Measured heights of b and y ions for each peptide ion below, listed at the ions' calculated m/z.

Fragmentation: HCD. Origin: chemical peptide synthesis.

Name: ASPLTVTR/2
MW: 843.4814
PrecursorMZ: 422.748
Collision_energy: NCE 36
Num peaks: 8
159.076 7 b2
175.119 14 y1
276.167 6 y2
343.713 8 y6^2
375.235 14 y3
476.283 100 y4
589.367 67 y5
686.420 32 y6

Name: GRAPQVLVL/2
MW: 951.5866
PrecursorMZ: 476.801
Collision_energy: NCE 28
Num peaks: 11
132.102 12 y1
231.170 28 y2
255.643 6 b5^2
305.177 27 b6^2
344.254 1 y3
361.719 44 b7^2
411.253 8 b8^2
510.278 19 b5
609.347 72 b6
722.431 100 b7
821.499 21 b8

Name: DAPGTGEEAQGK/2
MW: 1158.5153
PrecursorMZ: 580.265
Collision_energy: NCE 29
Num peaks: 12
187.071 3 b2
204.134 3 y2
332.193 1 y3
403.230 2 y4
442.193 1 b5
487.233 100 y10^2
532.273 2 y5
661.315 1 y6
718.337 8 y7
819.384 6 y8
876.406 9 y9
973.458 7 y10

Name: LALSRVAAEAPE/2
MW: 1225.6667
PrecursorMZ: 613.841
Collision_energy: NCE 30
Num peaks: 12
185.128 3 b2
245.113 100 y2
316.150 11 y3
456.269 2 b9^2
541.346 1 b5
640.414 1 b6
711.451 4 b7
782.488 5 b8
911.531 29 b9
929.469 2 y9
982.568 62 b10
1042.553 2 y10

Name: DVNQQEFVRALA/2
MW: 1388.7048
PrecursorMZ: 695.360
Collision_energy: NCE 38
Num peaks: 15
203.139 12 y2
215.103 73 b2
274.176 1 y3
329.146 33 b3
430.277 100 y4
457.204 18 b4
529.346 50 y5
585.263 5 b5
676.414 87 y6
805.457 97 y7
861.374 2 b7
933.515 83 y8
1061.574 28 y9
1116.543 10 b9
1175.617 24 y10

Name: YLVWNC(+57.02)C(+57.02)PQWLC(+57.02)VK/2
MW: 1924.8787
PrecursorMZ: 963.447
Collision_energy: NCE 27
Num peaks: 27
147.113 9 y1
246.181 11 y2
277.155 100 b2
376.223 34 b3
406.212 44 y3
465.747 1 y7^2
519.296 32 y4
562.302 12 b4
625.778 8 y9^2
676.345 12 b5
682.799 11 y10^2
705.375 22 y5
775.839 41 y11^2
825.373 18 y12^2
833.434 4 y6
836.376 5 b6
881.915 2 y13^2
930.487 86 y7
996.407 4 b7
1090.517 47 y8
1221.518 5 b9
1250.548 53 y9
1364.591 77 y10
1407.597 2 b10
1520.681 1 b11
1550.670 56 y11
1649.739 14 y12

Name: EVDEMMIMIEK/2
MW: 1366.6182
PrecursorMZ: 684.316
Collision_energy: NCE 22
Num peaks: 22
147.113 17 y1
229.118 41 b2
276.155 41 y2
344.145 6 b3
389.239 34 y3
448.226 3 y7^2
473.188 14 b4
512.747 4 y8^2
520.280 86 y4
570.261 13 y9^2
604.228 11 b5
619.795 3 y10^2
633.364 69 y5
735.269 7 b6
764.404 100 y6
848.353 8 b7
895.445 79 y7
979.393 6 b8
1024.488 23 y8
1092.477 3 b9
1139.515 95 y9
1221.520 1 b10

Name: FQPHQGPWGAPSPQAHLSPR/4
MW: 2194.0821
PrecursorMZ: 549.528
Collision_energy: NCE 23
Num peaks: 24
276.134 22 b2
359.204 1 y3
363.865 9 y10^3
453.251 10 y8^2
489.733 4 b8^2
496.767 2 y9^2
500.928 3 y14^3
518.243 5 b9^2
545.294 45 y10^2
553.762 9 b10^2
562.622 1 y16^3
580.812 4 y11^2
608.308 3 y17^3
609.323 15 y12^2
640.659 100 y18^3
683.345 1 y19^3
695.326 1 b6
702.363 2 y13^2
750.889 2 y14^2
779.400 3 y15^2
843.429 3 y16^2
905.495 2 y8
978.458 1 b8
1106.517 2 b10

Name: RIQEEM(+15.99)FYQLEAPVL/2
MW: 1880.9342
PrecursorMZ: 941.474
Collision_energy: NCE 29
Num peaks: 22
231.170 9 y2
328.223 100 y3
398.251 4 b3
399.260 23 y4
475.724 7 b7^2
527.294 3 b4
557.255 11 b8^2
621.285 22 b9^2
641.387 1 y6
656.336 4 b5
677.827 26 b10^2
742.348 10 b11^2
777.867 3 b12^2
803.372 12 b6
950.440 19 b7
1113.503 19 b8
1241.562 30 b9
1354.646 13 b10
1355.655 5 y11
1483.689 37 b11
1484.698 14 y12
1554.726 73 b12